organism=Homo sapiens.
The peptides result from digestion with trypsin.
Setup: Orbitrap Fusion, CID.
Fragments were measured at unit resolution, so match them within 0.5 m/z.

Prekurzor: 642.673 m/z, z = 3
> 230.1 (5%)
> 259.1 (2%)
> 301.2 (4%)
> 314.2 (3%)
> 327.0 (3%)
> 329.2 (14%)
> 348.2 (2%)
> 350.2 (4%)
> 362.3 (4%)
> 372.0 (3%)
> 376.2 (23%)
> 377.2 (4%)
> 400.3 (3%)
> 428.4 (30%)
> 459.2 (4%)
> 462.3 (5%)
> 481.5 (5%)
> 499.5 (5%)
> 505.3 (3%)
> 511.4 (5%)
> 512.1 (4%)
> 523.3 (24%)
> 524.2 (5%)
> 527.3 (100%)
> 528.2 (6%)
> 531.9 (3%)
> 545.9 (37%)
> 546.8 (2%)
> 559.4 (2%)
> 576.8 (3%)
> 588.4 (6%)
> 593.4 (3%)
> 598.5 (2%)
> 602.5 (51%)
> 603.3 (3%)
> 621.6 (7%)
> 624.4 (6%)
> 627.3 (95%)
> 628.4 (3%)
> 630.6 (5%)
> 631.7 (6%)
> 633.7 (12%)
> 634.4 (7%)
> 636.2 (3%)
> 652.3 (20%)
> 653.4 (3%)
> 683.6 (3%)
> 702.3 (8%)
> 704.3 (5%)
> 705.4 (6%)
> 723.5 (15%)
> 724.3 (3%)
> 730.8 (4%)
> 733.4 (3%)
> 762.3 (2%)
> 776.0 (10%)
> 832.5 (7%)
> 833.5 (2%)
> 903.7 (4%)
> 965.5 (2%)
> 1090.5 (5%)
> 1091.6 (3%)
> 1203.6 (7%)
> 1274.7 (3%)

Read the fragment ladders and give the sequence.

The 3+ precursor ion, m/z 642.673, has neutral mass 1924.997 Da.

y series from the C-terminal end, starting value H2O + H+ (19.018):
y1 376.2: +357.2 = K(+229.16)
y2 523.3: +147.1 = a mass that would fit F, or M(+15.99)
y3 652.3: +129.0 = E
y4 723.5: +71.2 = A
y6 965.5: +242.0 = a mass that would fit E + L/I, or N + Q
Remaining mass between the last y ion and MH+: 960.5 = an open gap

b series, N-terminal residue first, counted from a proton (1.007):
b? 704.3: +703.3 = an open gap
b? 832.5: +128.2 = Q
b? 1090.5: +258.0 = a mass that would fit E + E
b? 1203.6: +113.1 = L/I
b? 1274.7: +71.1 = A
Remainder from the last b ion to MH+ minus water: 633.3 = an open gap

Joining the ladders at b 832.5 and y 965.5: 129.0 = E
Joining the ladders at b 1090.5 and y 965.5: 129.0 = E

So far the sequence reads [703.3]QEELAE[147.1]K(tmt), with masses in place of the unread parts. Read L as L or I.

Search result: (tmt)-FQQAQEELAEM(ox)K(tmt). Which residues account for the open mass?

Gap 703.3 -> (tmt)-FQQA (703.386)
Gap 147.1 -> M(ox) (147.035)
The whole peptide comes to 1924.997 Da, against 1924.997 measured.

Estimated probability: 99%
Fragment matches: b8^2+ 602.5 | b7^2+ 545.9 | y2 523.3 | y1 376.2 | y3 652.3 | y4 723.5 | b11^2+ 776.0 | b10^2+ or y10-H2O^2+ 702.3 | b8 1203.6 | y3-H2O 634.4 | b5 832.5 | y4-H2O 705.4 | b4 704.3 | b7 1090.5 | y2 isotope 524.2 | b7 isotope 1091.6 | b9 1274.7 | y4 isotope 724.3 | y3 isotope 653.4 | b5 isotope 833.5 | y6 965.5